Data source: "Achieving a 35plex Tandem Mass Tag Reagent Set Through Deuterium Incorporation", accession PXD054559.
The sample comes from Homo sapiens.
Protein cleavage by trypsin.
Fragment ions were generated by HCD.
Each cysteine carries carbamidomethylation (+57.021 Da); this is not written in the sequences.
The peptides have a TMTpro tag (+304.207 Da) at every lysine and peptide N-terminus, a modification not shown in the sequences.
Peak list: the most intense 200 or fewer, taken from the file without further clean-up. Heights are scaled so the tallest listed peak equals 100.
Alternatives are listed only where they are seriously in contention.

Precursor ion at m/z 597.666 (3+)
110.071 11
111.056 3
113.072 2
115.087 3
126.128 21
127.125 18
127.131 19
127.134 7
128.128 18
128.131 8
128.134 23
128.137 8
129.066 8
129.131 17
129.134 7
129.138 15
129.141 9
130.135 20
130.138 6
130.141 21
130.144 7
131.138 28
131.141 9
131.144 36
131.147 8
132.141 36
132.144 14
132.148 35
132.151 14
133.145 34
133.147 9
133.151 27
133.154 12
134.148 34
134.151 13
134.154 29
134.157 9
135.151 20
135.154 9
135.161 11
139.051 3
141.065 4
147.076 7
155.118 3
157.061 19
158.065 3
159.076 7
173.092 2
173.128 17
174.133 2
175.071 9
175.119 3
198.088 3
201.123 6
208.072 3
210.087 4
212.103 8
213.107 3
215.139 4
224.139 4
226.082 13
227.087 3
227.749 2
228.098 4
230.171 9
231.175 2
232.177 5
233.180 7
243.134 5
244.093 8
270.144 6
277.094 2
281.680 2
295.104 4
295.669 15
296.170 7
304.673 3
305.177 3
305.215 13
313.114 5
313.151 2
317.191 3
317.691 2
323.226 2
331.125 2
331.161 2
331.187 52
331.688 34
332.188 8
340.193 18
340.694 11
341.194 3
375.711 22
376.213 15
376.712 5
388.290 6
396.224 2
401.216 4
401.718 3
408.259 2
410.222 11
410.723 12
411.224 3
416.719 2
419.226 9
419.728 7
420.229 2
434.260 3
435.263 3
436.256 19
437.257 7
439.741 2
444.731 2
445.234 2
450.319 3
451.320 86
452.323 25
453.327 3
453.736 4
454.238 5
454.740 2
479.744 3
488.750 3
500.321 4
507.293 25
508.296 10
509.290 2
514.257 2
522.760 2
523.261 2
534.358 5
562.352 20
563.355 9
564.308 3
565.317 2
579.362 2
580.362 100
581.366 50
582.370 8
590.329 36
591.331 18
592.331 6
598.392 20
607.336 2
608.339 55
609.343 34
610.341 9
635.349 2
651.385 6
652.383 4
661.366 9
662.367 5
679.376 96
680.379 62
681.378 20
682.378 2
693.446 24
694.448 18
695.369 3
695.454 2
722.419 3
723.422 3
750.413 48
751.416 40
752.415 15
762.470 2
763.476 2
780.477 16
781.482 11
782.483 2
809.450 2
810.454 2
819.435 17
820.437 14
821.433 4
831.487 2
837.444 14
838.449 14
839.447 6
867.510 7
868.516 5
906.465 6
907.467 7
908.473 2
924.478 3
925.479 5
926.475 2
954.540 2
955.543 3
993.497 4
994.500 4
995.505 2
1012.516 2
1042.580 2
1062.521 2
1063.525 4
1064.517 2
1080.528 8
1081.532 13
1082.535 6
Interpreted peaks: 451.320 [y1] | 580.362 [y2] | 693.446 [y3] | 780.477 [y4] | 867.510 [y5] | 434.260 [y5++] | 954.540 [y6] | 436.256 [b1] | 507.293 [b2] | 608.339 [b3] | 679.376 [b4] | 750.413 [b5] | 837.444 [b6] | 924.478 [b7] | 562.352 [y2-H2O] | 281.680 [y2-H2O++] | 762.470 [y4-H2O] | 590.329 [b3-H2O] | 661.366 [b4-H2O] | 819.435 [b6-H2O] | 906.465 [b7-H2O] | 993.497 [b8-H2O] | 1080.528 [b9-H2O] | 408.259 [a1] | 651.385 [a4] | 722.419 [a5] | 809.450 [a6] | 141.065 [int AS-H2O] | 147.076 [int SS-CO] | 157.061 [int SS-H2O] | 159.076 [int AS] | 173.092 [int AT] | 173.128 [int SL-CO] | 175.071 [int SS] | 201.123 [int SL] | 215.139 [int LE-CO] | 243.134 [int LE] | 331.161 [int TAAS] | 305.215 [cleaved tag] | 126.128 [tag reporter] | 127.125 [tag reporter] | 127.131 [tag reporter] | 127.134 [tag reporter] | 128.128 [tag reporter] | 128.131 [tag reporter] | 128.134 [tag reporter] | 128.137 [tag reporter] | 129.131 [tag reporter] | 129.134 [tag reporter] | 129.138 [tag reporter] | 129.141 [tag reporter] | 130.135 [tag reporter] | 130.138 [tag reporter] | 130.141 [tag reporter] | 130.144 [tag reporter] | 131.138 [tag reporter] | 131.141 [tag reporter] | 131.144 [tag reporter] | 131.147 [tag reporter] | 132.141 [tag reporter] | 132.144 [tag reporter] | 132.148 [tag reporter] | 132.151 [tag reporter] | 133.145 [tag reporter] | 133.147 [tag reporter] | 133.151 [tag reporter] | 133.154 [tag reporter] | 134.148 [tag reporter] | 134.151 [tag reporter] | 134.154 [tag reporter] | 134.157 [tag reporter] | 135.151 [tag reporter] | 135.154 [tag reporter] | 135.161 [tag reporter] | 158.065 [int SS-H2O iso1] | 174.133 [int SL-CO iso1] | 437.257 [b1 iso1] | 452.323 [y1 iso1] | 453.327 [y1 iso2] | 508.296 [b2 iso1] | 563.355 [y2-H2O iso1] | 581.366 [y2 iso1] | 582.370 [y2 iso2] | 591.331 [b3-H2O iso1] | 592.331 [b3-H2O iso2] | 609.343 [b3 iso1] | 610.341 [b3 iso2] | 652.383 [a4 iso1] | 662.367 [b4-H2O iso1] | 680.379 [b4 iso1] | 681.378 [b4 iso2] | 682.378 [b4 iso3] | 694.448 [y3 iso1] | 695.454 [y3 iso2] | 751.416 [b5 iso1] | 752.415 [b5 iso2] | 763.476 [y4-H2O iso1] | 781.482 [y4 iso1] | 782.483 [y4 iso2] | 820.437 [b6-H2O iso1] | 821.433 [b6-H2O iso2] | 838.449 [b6 iso1] | 839.447 [b6 iso2] | 868.516 [y5 iso1] | 907.467 [b7-H2O iso1] | 908.473 [b7-H2O iso2] | 955.543 [y6 iso1] | 994.500 [b8-H2O iso1] | 995.505 [b8-H2O iso2]
Sequence: MATAASSSSLEK, probability 99%
PTMs: only the fixed ones
Chemical formula: C63[13C]14H133N15[15N]4O26S
Matched intensity: 77%
Bonds covered: 11 of 11
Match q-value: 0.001
Neutral mass: 1789.976 Da
Cleavage: one end was not made by the enzyme
Order not shown by the fragments: none